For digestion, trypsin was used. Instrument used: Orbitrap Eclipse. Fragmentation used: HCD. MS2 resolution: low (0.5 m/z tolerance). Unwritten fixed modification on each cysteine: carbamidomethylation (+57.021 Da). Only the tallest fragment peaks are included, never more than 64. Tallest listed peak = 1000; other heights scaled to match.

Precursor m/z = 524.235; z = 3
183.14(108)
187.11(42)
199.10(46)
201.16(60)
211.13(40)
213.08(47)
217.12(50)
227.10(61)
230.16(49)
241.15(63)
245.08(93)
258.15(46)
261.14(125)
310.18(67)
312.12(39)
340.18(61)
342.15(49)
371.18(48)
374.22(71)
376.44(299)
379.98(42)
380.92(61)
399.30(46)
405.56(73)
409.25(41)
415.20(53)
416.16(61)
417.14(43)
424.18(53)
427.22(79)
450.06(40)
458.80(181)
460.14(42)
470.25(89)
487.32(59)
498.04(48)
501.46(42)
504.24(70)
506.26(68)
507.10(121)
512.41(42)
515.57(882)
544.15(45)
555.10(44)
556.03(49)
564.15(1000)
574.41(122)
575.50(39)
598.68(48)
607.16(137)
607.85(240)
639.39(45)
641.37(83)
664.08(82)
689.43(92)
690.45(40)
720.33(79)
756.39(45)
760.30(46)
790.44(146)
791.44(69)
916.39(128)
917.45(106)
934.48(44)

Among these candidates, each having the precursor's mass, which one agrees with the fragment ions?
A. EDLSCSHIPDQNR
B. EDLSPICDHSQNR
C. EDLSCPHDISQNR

B; EDLSPICDHSQNR.

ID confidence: 99%
Peak annotations: 504.24: y4, 641.37: y5, 756.39: y6, 916.39: y7, 458.80: y7++, 515.57: y8++, 564.15: y9++, 376.44: y9+++, 607.16: y10++, 664.08: y11++, 245.08: b2, 227.10: b2-H2O, 340.18: b3-H2O, 427.22: b4-H2O, 217.12: a2